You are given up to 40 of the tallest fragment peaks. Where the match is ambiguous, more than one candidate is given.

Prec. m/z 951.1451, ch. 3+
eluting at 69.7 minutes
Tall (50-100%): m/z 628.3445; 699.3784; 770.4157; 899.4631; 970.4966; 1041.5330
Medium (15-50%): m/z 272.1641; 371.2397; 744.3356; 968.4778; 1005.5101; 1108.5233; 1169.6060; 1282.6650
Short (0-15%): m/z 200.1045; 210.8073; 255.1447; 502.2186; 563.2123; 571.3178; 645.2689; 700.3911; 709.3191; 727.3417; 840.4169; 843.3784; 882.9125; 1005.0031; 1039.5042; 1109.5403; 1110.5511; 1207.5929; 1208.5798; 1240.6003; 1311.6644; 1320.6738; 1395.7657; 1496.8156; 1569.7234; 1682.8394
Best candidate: VDGTEIEVPDHYTLLQAAEAAGAEVPR
Confidence in the match: 99%
Molecular formula: C124H195N33O44 | Theoretical neutral mass: 2850.4036 Da | Error: +3.5 ppm | Explained intensity: 76% | Bond coverage: 15 of 26 | Taxon: Brucella abortus | Precursor neutral mass: 2850.413 Da | Stretches of unproven order: V1-E5, I6-E7, P9-Y12, A23-E24, V25-R27
What each peak is: {"200.1045": "int. QA", "255.1447": "y2-NH3", "371.2397": "y3", "502.2186": "b5", "571.3178": "y5", "628.3445": "y6", "699.3784": "y7", "727.3417": "int. PDHYTL", "744.3356": "b7", "770.4157": "y8", "899.4631": "y9", "968.4778": "b18-NH3++", "970.4966": "y10", "1005.0031": "y19++", "1041.5330": "y11", "1110.5511": "y21-NH3++", "1169.6060": "y12", "1282.6650": "y13", "1395.7657": "y14", "1496.8156": "y15", "1569.7234": "b14", "1682.8394": "b15"}

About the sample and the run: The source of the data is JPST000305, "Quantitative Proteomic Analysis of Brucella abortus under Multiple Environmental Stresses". Taxonomy: Brucella abortus. Sample details: strain: 104-M; material: cells. The digesting enzyme was trypsin. Tandem mass spectra were obtained on Q Exactive.